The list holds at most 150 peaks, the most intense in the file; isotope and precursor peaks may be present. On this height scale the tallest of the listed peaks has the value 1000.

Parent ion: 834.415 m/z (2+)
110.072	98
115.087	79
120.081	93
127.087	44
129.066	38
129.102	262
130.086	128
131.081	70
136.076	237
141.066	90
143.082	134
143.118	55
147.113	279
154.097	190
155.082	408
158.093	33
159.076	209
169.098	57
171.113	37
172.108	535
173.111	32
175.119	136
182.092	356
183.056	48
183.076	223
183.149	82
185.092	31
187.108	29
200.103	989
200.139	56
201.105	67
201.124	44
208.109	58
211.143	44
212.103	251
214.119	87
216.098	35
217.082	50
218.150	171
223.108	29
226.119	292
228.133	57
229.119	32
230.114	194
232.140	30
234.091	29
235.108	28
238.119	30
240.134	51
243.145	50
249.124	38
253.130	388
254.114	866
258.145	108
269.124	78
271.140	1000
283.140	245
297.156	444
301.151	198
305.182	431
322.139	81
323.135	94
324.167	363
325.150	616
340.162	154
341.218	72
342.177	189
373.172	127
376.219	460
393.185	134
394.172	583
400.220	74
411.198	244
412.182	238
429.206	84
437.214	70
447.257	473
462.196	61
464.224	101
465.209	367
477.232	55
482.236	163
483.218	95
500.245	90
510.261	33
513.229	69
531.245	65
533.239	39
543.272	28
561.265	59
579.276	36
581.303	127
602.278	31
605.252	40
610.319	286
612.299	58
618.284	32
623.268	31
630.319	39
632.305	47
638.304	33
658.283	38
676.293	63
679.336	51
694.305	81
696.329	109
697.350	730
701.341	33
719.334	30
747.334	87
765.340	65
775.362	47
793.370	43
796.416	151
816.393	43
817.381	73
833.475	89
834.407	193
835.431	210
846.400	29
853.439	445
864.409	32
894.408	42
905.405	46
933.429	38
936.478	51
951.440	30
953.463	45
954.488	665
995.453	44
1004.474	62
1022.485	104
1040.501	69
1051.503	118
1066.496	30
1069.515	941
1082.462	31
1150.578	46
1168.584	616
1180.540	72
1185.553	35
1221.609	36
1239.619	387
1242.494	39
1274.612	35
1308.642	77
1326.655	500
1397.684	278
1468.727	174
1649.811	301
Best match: QAAASAVDTGVSYAASAK
How sure: almost certain
Not ruled out: none found
Share of listed intensity explained: 71% | Backbone bonds with an ion: 16 of 17 | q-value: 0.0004 | Residues the ladder does not order: Q1-A2
Peak labels:
m/z 147.113: y1 +K
m/z 218.150: y2 +A
m/z 305.182: y3 +S
m/z 376.219: y4 +A
m/z 447.257: y5 +A
m/z 610.319: y6 +Y
m/z 697.350: y7 +S
m/z 796.416: y8 +V
m/z 853.439: y9 +G
m/z 954.488: y10 +T
m/z 1069.515: y11 +D
m/z 1168.584: y12 +V
m/z 1239.619: y13 +A
m/z 1326.655: y14 +S
m/z 1397.684: y15 +A
m/z 1468.727: y16 +A
m/z 200.103: b2 +QA
m/z 271.140: b3 +A
m/z 342.177: b4 +A
m/z 429.206: b5 +S
m/z 500.245: b6 +A
m/z 129.102: y1-H2O
m/z 130.086: y1-NH3
m/z 200.139: y2-H2O
m/z 201.124: y2-NH3
m/z 679.336: y7-H2O
m/z 936.478: y10-H2O
m/z 1051.503: y11-H2O
m/z 1150.578: y12-H2O
m/z 1221.609: y13-H2O
m/z 1308.642: y14-H2O
m/z 182.092: b2-H2O
m/z 183.076: b2-NH3
m/z 253.130: b3-H2O
m/z 254.114: b3-NH3
m/z 324.167: b4-H2O
m/z 325.150: b4-NH3
m/z 411.198: b5-H2O
m/z 412.182: b5-NH3
m/z 482.236: b6-H2O
m/z 483.218: b6-NH3
m/z 581.303: b7-H2O
m/z 696.329: b8-H2O
m/z 953.463: b11-H2O
m/z 1040.501: b12-H2O
m/z 1274.612: b14-H2O
m/z 172.108: a2
m/z 243.145: a3
m/z 115.087: internal AA-CO
m/z 131.081: internal AS-CO
m/z 141.066: internal AS-H2O
m/z 143.082: internal AA
m/z 143.118: internal AV-CO
m/z 159.076: internal AS
m/z 169.098: internal VS-H2O
m/z 171.113: internal AV
m/z 187.108: internal VS
m/z 212.103: internal AAS-H2O
m/z 214.119: internal AAA
m/z 217.082: internal DT
m/z 230.114: internal AAS
m/z 235.108: internal YA
m/z 240.134: internal SAV-H2O
m/z 258.145: internal SAV
m/z 301.151: internal AAAS
m/z 322.139: internal SYA
m/z 373.172: internal SAVD
m/z 136.076: imm(Y)
m/z 173.111: a2 isotope
m/z 201.105: b2 isotope

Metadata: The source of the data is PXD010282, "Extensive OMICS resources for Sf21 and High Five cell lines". Organisms in this study: Spodoptera frugiperda and Trichoplusia ni. Sample details: strain: Sf21; material: cells; extract: tryptic peptides, high pH reversed-phase prefractionated; method: MaxQuant Andromeda peak list, HCD FTMS. The proteins underwent trypsin digestion. The peak lists were processed by MaxQuant, which moves fragments of known charge to their 1+ m/z.